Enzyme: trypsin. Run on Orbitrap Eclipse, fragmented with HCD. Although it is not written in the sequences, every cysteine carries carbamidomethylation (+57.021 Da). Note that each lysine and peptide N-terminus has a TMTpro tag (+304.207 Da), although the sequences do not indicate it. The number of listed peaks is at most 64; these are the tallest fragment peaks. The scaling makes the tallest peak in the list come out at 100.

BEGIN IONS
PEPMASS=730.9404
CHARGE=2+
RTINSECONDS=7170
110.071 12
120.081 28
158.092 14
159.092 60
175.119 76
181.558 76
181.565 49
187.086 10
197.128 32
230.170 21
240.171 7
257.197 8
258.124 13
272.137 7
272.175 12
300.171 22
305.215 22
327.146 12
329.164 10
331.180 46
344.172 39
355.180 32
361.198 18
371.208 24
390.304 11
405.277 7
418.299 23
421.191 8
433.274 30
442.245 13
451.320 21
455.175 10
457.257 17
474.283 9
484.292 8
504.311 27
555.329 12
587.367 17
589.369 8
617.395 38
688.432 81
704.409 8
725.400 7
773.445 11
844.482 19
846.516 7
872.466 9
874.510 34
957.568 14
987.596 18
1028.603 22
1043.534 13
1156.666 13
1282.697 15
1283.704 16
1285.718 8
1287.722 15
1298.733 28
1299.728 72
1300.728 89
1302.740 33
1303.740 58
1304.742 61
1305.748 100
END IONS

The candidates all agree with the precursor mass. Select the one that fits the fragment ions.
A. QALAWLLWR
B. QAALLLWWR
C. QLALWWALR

Candidate A. Matching the b and y ions to the spectrum gives 14 for A, 8 for B and 5 for C.

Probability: 0.99
Fragment ions: 158.09 y1-NH3, 159.09 imm(W), 175.12 y1, 305.22 intact tag, 344.17 y2-NH3, 361.20 y2, 371.21 int(LAW), 405.28 a1, 433.27 b1, 442.25 int(ALAW), 457.26 y3-NH3, 474.28 y3, 484.29 int(LAWL), 504.31 b2, 587.37 y4, 617.40 b3, 688.43 b4, 773.45 y5, 844.48 y6, 846.52 a5, 874.51 b5, 957.57 y7, 987.60 b6, 1028.60 y8